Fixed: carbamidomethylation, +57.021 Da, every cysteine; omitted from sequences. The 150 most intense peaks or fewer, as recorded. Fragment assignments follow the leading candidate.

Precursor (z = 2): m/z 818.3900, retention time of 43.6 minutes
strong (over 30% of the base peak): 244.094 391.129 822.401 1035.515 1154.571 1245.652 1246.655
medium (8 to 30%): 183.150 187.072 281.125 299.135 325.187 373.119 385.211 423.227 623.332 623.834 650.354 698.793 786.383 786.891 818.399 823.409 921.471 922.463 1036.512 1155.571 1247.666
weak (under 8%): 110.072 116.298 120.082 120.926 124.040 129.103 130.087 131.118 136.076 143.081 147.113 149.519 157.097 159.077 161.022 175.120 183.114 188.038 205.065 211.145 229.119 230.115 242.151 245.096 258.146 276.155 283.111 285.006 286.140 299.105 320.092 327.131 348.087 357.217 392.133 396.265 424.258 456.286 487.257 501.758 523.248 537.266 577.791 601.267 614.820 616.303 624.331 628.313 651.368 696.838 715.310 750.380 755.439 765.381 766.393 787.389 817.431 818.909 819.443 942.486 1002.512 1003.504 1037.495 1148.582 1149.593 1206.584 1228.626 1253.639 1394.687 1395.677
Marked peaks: y1 +K 147.113; y2 +E 276.155; y3 +F 423.227; y6 +GGL 650.354; y7 +D 765.381; y8 +G 822.401; y9 +V 921.471; y10 +N 1035.515; y12 +PI 1245.652; y12^2+ 623.332; b2 +AD 187.072; b3 +G 244.094; b4 +M[+15.9949] 391.129; b6 +PI 601.267; b7 +N 715.310; y1-H2O 129.103; y1-NH3 130.087; y2-H2O 258.146; y12-NH3 1228.626; y12-NH3^2+ 614.820; b4-CH4SO 327.131; b4-H2O 373.119; b6-CH4SO 537.266; b8-CH4SO 750.380; a2 159.077; internal-VG 157.097; internal-PI-CO 183.150; internal-GM[+15.9949] 205.065; internal-PI 211.145; internal-M[+15.9949]P 245.096; internal-DGM[+15.9949] 320.092; internal-PIN 325.187; internal-PINV 424.258; immonium F 120.082; b4 isotope 392.133; y12^2+ isotope 623.834; y12^2+ 2nd isotope 624.331; y8 isotope 823.409; y10 isotope 1036.512; y12 isotope 1246.655; y12 2nd isotope 1247.666
Match: ADGM[+15.9949]PINVGDGGLFEK
Chance of being right: 99%
Monoisotopic mass: 1634.7610 Da
Error: +2.7 ppm
Intensity explained: 66%
Backbone bonds with an ion: 11 of 15
Protein: Ciliary neurotrophic factor (CNTF, P26441)
Position in protein: 139-154
Organism: Homo sapiens
Precursor neutral mass: 1634.765 Da
Residues the ladder does not order: A1-D2, P5-I6, G11-L13

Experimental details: organism=Homo sapiens. Method used for fragmentation: HCD.